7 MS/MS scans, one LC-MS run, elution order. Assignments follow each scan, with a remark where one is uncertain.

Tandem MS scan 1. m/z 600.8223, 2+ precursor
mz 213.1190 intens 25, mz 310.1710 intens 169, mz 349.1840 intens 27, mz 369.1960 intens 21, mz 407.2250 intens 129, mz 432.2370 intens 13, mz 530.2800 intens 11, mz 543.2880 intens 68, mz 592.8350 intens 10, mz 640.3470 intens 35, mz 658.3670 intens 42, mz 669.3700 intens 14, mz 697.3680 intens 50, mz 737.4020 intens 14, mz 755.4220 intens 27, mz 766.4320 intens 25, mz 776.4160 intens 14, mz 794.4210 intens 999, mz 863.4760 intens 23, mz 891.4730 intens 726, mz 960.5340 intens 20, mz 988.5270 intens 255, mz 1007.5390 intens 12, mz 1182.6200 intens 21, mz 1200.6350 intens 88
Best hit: unassigned

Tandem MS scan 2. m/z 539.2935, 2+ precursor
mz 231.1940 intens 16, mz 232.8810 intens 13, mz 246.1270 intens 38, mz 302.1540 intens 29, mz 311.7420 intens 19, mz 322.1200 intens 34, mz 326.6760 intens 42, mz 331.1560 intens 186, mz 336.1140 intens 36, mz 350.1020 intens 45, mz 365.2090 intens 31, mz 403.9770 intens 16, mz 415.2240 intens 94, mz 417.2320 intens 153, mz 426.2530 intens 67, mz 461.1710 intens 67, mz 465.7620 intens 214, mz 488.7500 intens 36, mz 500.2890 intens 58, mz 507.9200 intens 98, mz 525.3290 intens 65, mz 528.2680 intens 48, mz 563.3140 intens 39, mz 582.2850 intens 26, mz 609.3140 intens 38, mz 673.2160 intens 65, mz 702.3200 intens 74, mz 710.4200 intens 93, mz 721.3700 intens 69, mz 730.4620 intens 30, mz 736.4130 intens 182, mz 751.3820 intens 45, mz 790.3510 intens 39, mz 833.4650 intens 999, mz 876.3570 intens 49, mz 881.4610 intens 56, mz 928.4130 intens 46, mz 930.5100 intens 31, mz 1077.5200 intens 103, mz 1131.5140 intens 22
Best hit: FPPPNVPGPR, probability 75%
Ion assignments: 417.23 is y8++; 426.25 is y4; 465.76 is y9++; 736.41 is y7; 833.47 is y8; 930.51 is y9

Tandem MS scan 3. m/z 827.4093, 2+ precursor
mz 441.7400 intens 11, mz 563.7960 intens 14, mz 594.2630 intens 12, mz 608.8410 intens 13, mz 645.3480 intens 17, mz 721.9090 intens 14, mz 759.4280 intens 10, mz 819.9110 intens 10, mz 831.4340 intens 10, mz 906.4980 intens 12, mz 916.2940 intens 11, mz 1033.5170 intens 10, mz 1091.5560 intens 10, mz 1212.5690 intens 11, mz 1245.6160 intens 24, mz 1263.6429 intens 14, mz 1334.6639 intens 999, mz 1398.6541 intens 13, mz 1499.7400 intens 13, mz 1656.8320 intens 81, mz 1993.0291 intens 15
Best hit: unknown

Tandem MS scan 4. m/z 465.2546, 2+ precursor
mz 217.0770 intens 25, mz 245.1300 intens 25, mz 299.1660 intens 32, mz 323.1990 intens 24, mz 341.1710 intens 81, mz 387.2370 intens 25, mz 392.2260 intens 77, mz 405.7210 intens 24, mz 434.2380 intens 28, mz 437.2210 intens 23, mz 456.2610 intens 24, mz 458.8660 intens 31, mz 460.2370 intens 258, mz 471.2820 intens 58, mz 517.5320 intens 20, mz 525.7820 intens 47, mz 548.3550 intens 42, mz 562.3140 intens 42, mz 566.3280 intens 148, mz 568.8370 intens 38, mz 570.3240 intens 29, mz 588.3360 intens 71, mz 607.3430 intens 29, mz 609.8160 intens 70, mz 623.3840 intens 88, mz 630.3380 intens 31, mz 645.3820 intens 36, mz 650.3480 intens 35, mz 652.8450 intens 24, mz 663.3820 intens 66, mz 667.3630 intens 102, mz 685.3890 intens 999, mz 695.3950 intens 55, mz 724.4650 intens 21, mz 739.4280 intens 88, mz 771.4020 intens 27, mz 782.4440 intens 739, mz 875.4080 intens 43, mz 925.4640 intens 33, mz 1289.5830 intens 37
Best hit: FPPIYHR, probability 65%
Ion assignments: 245.13 is b2; 588.34 is y4; 685.39 is y5; 782.44 is y6

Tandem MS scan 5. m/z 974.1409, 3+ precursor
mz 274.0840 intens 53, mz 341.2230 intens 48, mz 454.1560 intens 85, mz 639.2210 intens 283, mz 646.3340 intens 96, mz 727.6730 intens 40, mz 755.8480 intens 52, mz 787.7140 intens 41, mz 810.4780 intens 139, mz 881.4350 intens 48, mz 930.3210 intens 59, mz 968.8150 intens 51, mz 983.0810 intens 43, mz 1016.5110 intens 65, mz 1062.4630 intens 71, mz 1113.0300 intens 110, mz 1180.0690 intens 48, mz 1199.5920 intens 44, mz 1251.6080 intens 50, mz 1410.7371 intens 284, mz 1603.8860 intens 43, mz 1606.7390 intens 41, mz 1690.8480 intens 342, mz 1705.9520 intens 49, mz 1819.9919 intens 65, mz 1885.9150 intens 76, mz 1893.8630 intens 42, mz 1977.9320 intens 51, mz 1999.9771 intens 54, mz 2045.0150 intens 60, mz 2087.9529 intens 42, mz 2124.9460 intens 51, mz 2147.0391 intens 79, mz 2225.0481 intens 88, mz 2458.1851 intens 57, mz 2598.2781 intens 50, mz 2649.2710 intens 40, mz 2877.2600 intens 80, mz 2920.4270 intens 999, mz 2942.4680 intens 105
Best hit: RALPPN(+0.98)TSNAEENDPPTVELQGGLM(+15.99)PR, probability 25%; alternatively RALPPNTSN(+0.98)AEENDPPTVELQGGLM(+15.99)PR, probability 20%; alternatively RALPPNTSNAEEN(+0.98)DPPTVELQGGLM(+15.99)PR, probability 20%
Ion assignments, assuming the first: 341.22 is b3; 646.33 is y6; 755.85 is b14++; 1016.51 is y9; 1199.59 is y11-NH3; 1251.61 is b24++; 1410.74 is y13; 2147.04 is b20; 2649.27 is b25; 2920.43 is precursor

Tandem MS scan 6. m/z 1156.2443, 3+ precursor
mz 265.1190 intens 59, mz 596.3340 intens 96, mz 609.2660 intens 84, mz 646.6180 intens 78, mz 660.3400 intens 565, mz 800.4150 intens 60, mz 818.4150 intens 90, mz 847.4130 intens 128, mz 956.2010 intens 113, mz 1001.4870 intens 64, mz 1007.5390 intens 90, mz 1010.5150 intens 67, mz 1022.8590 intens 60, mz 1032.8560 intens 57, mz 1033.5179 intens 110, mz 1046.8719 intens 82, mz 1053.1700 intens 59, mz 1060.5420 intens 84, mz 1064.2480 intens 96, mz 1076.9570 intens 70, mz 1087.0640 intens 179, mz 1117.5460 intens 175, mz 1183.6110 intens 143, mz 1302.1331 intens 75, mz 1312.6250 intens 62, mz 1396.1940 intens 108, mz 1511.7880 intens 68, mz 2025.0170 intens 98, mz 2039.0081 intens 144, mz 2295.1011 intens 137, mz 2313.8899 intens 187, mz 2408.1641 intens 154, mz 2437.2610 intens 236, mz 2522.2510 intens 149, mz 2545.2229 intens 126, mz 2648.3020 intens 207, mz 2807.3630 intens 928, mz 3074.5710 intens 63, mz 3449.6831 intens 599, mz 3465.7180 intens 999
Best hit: EEIPPADLSDQVPDTESETKILLQGTPVAQM(+15.99)V, probability 60%
Ion assignments: 265.12 is y2; 660.34 is y6; 818.42 is y8; 847.41 is b8-H2O; 1087.06 is y20++; 2295.10 is b21; 2408.16 is b22; 2807.36 is b26; 3074.57 is b29

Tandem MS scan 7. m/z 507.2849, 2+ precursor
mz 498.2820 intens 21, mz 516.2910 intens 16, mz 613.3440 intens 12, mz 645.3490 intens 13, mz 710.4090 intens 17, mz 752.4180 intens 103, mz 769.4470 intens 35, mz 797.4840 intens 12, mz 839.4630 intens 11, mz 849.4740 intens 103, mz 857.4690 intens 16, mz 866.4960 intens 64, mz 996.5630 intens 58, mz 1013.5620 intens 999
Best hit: FPPRFPPR, probability 99%
Molecular formula: C50H72N14O9 | Monoisotopic mass: 1012.5607 Da | Share of listed intensity explained: 92% | Specificity: one end was not made by the enzyme | Residues the ladder does not order: P3-R4
Ion assignments: 498.28 is b4; 516.29 is y4; 645.35 is b5; 752.42 is y6-NH3; 769.45 is y6; 839.46 is b7; 849.47 is y7-NH3; 866.50 is y7; 1013.56 is precursor

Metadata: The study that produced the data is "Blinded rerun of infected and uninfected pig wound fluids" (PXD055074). Taxonomy: Sus scrofa domesticus. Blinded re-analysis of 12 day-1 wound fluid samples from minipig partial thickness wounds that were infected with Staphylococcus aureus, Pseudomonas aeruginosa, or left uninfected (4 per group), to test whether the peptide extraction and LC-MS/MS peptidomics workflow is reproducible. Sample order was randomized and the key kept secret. Wound fluid from dressings; 500 µg protein in 6 M urea/RapiGest, 30 kDa filtrate kept as peptidome, C18 spin column cleanup; Evosep One, 15 cm C18, 30 samples/day, timsTOF HT DDA-PASEF. The protease here was trypsin. Source instrument: timsTOF HT.